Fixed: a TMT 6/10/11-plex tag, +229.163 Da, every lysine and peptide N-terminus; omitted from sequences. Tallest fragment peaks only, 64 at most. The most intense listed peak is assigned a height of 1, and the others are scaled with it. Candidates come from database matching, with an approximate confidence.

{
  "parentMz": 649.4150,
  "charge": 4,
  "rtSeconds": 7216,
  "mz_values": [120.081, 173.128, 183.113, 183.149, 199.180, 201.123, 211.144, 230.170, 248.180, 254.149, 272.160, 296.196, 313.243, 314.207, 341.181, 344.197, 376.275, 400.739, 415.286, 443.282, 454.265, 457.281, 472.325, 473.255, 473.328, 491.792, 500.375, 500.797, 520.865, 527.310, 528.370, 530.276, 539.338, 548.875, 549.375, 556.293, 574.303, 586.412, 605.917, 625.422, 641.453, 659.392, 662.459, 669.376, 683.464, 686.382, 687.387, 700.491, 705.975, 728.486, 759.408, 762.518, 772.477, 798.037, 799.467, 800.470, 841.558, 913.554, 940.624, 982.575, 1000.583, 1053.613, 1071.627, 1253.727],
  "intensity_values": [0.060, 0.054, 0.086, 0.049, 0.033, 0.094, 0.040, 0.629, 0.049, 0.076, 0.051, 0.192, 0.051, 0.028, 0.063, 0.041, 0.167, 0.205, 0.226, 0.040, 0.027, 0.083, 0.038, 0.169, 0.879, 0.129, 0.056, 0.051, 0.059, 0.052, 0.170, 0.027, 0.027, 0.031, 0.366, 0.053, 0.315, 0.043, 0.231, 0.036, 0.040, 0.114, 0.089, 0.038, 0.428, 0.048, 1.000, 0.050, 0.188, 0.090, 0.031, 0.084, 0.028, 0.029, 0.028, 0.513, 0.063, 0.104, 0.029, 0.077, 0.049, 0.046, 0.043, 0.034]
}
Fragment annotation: 376.275 (y1); 473.328 (y2); 586.412 (y3); 683.464 (y4); 520.865 (y5²⁺); 549.375 (y6²⁺); 605.917 (y7²⁺); 662.459 (y8²⁺); 705.975 (y9²⁺); 762.518 (y10²⁺); 798.037 (y11²⁺); 841.558 (y12²⁺); 473.255 (b3); 574.303 (b4); 687.387 (b5); 800.470 (b6); 913.554 (b7); 1000.583 (b8); 1071.627 (b9); 556.293 (b4-H2O); 669.376 (b5-H2O); 982.575 (b8-H2O); 1053.613 (b9-H2O); 1253.727 (b11-H2O); 659.392 (a5); 772.477 (a6); 173.128 (internal LS-CO); 183.113 (internal LS-H2O); 183.149 (internal PL-CO); 201.123 (internal LS); 211.144 (internal PL); 254.149 (internal LSA-H2O); 272.160 (internal LSA); 296.196 (internal ILS-H2O); 314.207 (internal ILS); 415.286 (internal GK); 528.370 (internal LGK); 625.422 (internal LGKP); 641.453 (internal ILGK); 230.170 (tag ion)
Peptide: AGDTIILSAISILGKPLPK [99%]
Mods: only the fixed ones
Molecular formula: C112[13C]12H215N24[15N]3O31
Monoisotopic mass: 2593.6391 Da
Precursor mass error: -3.2 ppm
Explained intensity: 84%
Protein's organism: Equus caballus
Measured neutral mass: 2593.631 Da
Residues the ladder does not order: A1-D3

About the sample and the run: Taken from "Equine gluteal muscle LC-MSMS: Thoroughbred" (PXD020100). The material is from Equus caballus. Snap-frozen gluteus medius lysed in RIPA with protease inhibitors, FASP trypsin digestion, TMT11 labelling, fractionation, 125 min PepMap RSLC nanoLC, Q Exactive HF-X, top-20 HCD (120k MS1, 45k MS2). Sample conditions: strain: Thoroughbred; material: gluteus medius muscle; mixed groups: 5 RER-susceptible and 5 control horses in one TMT11 multiplex. Proteins were cut into peptides with trypsin.